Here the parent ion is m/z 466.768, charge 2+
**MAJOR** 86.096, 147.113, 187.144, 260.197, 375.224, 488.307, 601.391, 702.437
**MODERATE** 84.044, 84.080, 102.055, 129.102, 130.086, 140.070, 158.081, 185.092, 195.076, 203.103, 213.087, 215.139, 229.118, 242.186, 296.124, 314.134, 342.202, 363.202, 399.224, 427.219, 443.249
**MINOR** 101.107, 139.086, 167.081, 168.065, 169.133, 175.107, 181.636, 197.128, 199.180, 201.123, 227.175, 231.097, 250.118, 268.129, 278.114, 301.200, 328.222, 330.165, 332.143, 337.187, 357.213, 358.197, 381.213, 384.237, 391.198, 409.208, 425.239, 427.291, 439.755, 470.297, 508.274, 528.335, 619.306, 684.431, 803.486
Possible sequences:
- ETTLLDLK [secure, 99%]
Mods: none
Molecular formula: C41H73N9O15
Monoisotopic mass: 931.5226 Da
Cleavages seen: 7 of 7
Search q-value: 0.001
Residues whose order the peaks leave open: none
Annotation: y(2) (260.197) | y(4) (488.307) | imm L/I (86.096) | y(3) (375.224) | y(1) (147.113) | y(5) (601.391) | internal-TL-CO (187.144) | y(6) (702.437) | y(1)-H2O (129.102) | internal-LLD (342.202) | a(2) (203.103) | internal-TL (215.139) | y(1)-NH3 (130.086) | imm E-H2O (84.044) | b(2)-H2O (213.087) | internal-TLLD (443.249) | a(1) (102.055) | b(3)-H2O (314.134) | imm K-NH3 (84.080) | y(2)-H2O (242.186) | internal-LD (229.118) | b(4)-H2O (427.219) | internal-LD-CO (201.123) | b(2) (231.097) | y(3)-H2O (357.213) | y(7) (803.486) | y(4)-H2O (470.297) | internal-TL-H2O (197.128) | internal-LL (227.175) | y(5)^2 (301.200) | internal-LL-CO (199.180) | y(6)-H2O (684.431) | internal-TLL (328.222) | y(3)-NH3 (358.197) | imm K (101.107) | b(3) (332.143)

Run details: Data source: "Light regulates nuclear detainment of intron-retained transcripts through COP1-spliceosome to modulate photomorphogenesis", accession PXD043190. The sample material stems from Arabidopsis thaliana. Sample conditions: genotype: DCS2 overexpression (YFP tag); treatment: immunoprecipitation bait DCS2 (YFP tag). Digestion protease: trypsin. Instrument: Orbitrap Fusion; fragmentation: HCD.